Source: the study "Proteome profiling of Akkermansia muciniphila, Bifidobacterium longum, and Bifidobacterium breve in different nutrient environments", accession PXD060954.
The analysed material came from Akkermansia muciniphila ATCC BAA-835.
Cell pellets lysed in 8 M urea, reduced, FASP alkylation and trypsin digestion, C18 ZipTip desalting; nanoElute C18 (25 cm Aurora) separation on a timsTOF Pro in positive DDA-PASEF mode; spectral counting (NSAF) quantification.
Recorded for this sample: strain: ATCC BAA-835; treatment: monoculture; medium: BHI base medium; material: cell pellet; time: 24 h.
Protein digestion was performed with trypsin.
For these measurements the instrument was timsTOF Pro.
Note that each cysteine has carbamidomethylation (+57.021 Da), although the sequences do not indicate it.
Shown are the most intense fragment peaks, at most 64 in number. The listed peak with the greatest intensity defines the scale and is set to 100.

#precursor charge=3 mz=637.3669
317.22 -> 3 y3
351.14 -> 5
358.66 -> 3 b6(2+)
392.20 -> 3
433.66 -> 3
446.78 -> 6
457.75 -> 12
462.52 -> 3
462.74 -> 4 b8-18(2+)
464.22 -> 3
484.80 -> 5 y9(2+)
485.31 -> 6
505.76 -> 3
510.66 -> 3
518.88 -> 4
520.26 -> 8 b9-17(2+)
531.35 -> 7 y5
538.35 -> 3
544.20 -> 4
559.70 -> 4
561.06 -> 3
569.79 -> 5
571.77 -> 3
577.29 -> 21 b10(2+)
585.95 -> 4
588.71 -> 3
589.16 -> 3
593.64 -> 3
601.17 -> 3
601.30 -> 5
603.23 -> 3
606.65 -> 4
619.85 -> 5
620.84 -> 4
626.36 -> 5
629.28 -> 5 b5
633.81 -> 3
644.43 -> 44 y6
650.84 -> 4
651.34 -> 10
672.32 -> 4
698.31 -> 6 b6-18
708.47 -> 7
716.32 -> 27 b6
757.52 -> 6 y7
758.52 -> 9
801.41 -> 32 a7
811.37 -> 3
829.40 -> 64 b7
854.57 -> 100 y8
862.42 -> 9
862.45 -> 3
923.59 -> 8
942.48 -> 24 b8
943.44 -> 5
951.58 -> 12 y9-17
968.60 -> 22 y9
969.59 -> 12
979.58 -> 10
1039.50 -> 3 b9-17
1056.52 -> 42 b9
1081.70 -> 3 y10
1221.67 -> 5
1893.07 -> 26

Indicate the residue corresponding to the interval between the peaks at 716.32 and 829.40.
With a residue mass of 113.08, leucine or isoleucine (L/I) matches the gap of 113.08.

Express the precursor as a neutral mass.
Using (m/z − 1.00728) × 3, the mass is 1909.079 Da.

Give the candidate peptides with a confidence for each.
{"IDREN(deam)SIINPIILTGIK": "95%"}

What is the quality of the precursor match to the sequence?
Taking 637.3701 as the calculated m/z, the error equals -5.0 ppm.

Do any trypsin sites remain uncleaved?
The enzyme failed to cut after R3, giving a count of 1.